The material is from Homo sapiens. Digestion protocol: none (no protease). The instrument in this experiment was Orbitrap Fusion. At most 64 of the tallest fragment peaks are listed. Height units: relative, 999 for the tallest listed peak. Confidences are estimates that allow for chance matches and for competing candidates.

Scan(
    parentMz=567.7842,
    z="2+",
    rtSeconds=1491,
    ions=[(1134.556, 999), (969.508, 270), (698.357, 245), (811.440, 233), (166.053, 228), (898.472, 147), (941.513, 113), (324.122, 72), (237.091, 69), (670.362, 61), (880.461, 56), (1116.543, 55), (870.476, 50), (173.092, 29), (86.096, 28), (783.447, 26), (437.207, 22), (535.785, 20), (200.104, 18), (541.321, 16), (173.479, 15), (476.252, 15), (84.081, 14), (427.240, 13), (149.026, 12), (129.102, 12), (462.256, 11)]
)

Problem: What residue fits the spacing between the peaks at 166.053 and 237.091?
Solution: Taking the difference yields 71.038, in agreement with alanine (A), residue mass 71.037.

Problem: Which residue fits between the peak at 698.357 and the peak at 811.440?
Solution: The residue mass of leucine or isoleucine (L/I) is 113.084, which matches the gap of 113.083.

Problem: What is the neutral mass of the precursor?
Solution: That works out to 1133.554 Da: (m/z − 1.00728) × 2.

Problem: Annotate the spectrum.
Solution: 166.053 -> y1 | 237.091 -> y2 | 324.122 -> y3 | 437.207 -> y4 | 200.104 -> b2 | 427.240 -> b4 | 698.357 -> b7 | 811.440 -> b8 | 898.472 -> b9 | 969.508 -> b10 | 173.092 -> y2-64 | 880.461 -> b9-18 | 476.252 -> b10-18^2 | 670.362 -> a7 | 783.447 -> a8 | 870.476 -> a9 | 941.513 -> a10 | 535.785 -> parent-64^2 | 1134.556 -> parent | 86.096 -> immonium L/I

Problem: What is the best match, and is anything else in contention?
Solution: AQARAAEISAM[Oxidation]
Posterior probability: 0.99

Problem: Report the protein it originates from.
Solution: Ribonucleases P/MRP protein subunit POP1 (POP1, Q99575), residues 108 to 118.

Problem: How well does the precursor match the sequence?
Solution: The mass error is +3.5 ppm, as the calculated m/z is 567.7822.